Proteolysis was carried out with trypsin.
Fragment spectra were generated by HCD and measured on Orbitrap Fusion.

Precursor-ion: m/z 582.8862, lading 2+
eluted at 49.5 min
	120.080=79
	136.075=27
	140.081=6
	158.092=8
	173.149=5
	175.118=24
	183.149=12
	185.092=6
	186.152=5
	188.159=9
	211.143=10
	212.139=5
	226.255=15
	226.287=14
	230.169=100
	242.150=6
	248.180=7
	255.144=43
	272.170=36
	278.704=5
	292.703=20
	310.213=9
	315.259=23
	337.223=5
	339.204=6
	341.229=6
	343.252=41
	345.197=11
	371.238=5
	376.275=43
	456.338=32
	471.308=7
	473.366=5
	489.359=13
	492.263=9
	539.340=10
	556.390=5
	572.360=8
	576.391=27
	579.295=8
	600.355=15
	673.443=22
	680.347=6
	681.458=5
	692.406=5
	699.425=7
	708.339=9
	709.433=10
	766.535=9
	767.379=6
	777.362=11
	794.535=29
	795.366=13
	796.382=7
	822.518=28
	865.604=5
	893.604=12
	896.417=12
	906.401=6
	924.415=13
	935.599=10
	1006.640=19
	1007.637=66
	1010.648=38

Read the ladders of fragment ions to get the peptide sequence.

Precursor m/z = 582.8862, charge = 2+, neutral mass = 1163.758 Da.

y ladder as read from the C-terminus, with water plus a proton (19.018) as the base:
y1 175.118: +156.100 = R
y2 272.170: +97.052 = P
y3 371.238: +99.068 = V
y(n) 709.433: +338.195 = a gap, left open
y(n) 822.518: +113.085 = L/I
Final y -> MH+: 342.25 = L/I with the terminal +229.16

The b ions, taken from the N-terminus, build up from a proton (1.007):
b1 343.252: +342.245 = L/I with the terminal +229.16
b2 456.338: +113.086 = L/I
b4 681.458: +225.120 = a gap that may be P + Q (this step gives no order)
b5 794.535: +113.077 = L/I
b6 893.604: +99.069 = V
Step from the last b ion to MH+ less water: 253.15 = a gap that may be P + R (this step gives no order)

What the steps support is [TMT6plex]-LL<225.120>LVPR; they leave the rest open. Mass does not tell L from I, so L stands for either.

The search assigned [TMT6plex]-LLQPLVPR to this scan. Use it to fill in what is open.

QP weighs 225.111, for the gap of 225.120.
Total: 1163.759 Da calculated, 1163.758 Da from the precursor.

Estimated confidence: 99%
Peak identities:
  230.169 intact tag
  255.144 y(2)-NH3
  343.252 b(1)
  272.170 y(2)
  456.338 b(2)
  794.535 b(5)
  822.518 y(7)
  175.118 y(1)
  315.259 a(1)
  893.604 b(6)
  709.433 y(6)
  766.535 a(5)
  310.213 int(PLV)
  158.092 y(1)-NH3
  339.204 int(LQP)
  865.604 a(6)
  692.406 y(6)-NH3
  681.458 b(4)
  371.238 y(3)